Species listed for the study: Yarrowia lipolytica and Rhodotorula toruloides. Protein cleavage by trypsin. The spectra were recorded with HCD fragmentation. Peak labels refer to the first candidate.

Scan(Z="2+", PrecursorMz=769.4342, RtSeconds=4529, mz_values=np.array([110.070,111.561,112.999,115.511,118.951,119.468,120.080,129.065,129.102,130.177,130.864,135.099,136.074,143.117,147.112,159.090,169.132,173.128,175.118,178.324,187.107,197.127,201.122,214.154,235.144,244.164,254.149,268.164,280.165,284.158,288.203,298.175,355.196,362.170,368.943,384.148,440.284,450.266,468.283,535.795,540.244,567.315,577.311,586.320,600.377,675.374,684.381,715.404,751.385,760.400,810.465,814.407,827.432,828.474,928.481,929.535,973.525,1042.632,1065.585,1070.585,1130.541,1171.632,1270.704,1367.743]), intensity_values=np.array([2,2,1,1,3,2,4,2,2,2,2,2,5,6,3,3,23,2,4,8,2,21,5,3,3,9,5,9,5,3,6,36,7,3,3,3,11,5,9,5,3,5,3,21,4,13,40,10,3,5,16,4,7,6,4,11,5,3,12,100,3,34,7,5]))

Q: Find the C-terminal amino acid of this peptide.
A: Lysine [K].

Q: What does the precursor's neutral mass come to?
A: Subtract 1.00728 from the m/z and multiply the result by 2: 1536.854 Da.

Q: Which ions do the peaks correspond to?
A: 129.102 (y1-H2O), 136.074 (imm(Y)), 143.117 (a2), 147.112 (y1), 169.132 (int PV-CO), 173.128 (int VT-CO), 197.127 (int PV), 201.122 (int VT), 244.164 (y2), 268.164 (b3), 280.165 (int PVT-H2O), 298.175 (int PVT), 362.170 (int TPY), 440.284 (a5), 450.266 (b5-H2O), 468.283 (b5), 535.795 (y9²⁺), 567.315 (int PELNL), 577.311 (y10-H2O²⁺), 586.320 (y10²⁺), 675.374 (y12-H2O²⁺), 684.381 (y12²⁺), 810.465 (y7), 973.525 (y8), 1070.585 (y9), 1171.632 (y10), 1270.704 (y11), 1367.743 (y12)

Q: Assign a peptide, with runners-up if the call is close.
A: GLPVTPYPELNLPK [99%]